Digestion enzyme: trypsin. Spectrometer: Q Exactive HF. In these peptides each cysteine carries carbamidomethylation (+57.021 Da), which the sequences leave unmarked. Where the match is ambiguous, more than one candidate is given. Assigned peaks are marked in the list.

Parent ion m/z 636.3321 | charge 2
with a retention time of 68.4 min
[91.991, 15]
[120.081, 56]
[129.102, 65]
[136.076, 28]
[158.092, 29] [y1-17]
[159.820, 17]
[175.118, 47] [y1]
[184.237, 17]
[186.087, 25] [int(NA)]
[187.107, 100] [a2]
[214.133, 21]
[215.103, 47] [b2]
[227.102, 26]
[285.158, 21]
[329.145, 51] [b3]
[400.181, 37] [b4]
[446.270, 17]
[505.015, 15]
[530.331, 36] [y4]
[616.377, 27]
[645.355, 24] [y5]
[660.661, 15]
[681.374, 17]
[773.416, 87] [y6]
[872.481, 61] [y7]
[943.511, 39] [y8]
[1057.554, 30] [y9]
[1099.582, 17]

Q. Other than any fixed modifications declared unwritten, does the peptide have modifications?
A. No modification to report.

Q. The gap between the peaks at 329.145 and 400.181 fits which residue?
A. The gap amounts to 71.036; the matching residue is alanine (A) at residue mass 71.037.

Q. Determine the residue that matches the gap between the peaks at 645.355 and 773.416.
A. Subtraction gives 128.061, which matches the residue mass of glutamine (Q) (128.059).

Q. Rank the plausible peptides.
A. DVNAVQDLLER (confidence 0.99)

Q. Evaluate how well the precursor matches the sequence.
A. -1.6 ppm, based on a calculated m/z of 636.3331.

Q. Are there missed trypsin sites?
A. Missed sites: 0.